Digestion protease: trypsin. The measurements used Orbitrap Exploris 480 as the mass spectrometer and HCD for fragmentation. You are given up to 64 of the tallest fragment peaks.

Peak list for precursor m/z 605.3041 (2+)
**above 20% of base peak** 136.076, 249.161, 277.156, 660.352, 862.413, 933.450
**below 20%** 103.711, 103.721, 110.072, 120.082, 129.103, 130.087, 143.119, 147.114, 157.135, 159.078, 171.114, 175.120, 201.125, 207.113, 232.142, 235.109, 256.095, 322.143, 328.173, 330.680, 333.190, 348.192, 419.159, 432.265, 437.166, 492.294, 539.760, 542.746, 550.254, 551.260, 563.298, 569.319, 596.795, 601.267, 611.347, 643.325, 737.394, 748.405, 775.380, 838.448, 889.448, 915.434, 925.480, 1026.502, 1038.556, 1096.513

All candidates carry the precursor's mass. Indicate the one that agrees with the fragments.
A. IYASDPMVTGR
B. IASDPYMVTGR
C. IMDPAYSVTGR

Best fit: A
Match counts for b and y ions: 13 for A, 5 for B and 4 for C.

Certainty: 0.99
Fragment ions: 136.08 = imm Y | 159.08 = int AS | 175.12 = y1 | 201.13 = int VT | 207.11 = int YA-CO | 232.14 = y2 | 235.11 = int YA | 249.16 = a2 | 277.16 = b2 | 322.14 = int YAS | 328.17 = int PMV | 330.68 = y6++ | 333.19 = y3 | 348.19 = b3 | 437.17 = int YASD | 539.76 = y10-H2O++ | 550.25 = b5 | 563.30 = y5 | 596.80 = prec-NH3++ | 643.33 = y6-NH3 | 660.35 = y6 | 775.38 = y7 | 862.41 = y8 | 915.43 = y9-H2O | 933.45 = y9 | 1096.51 = y10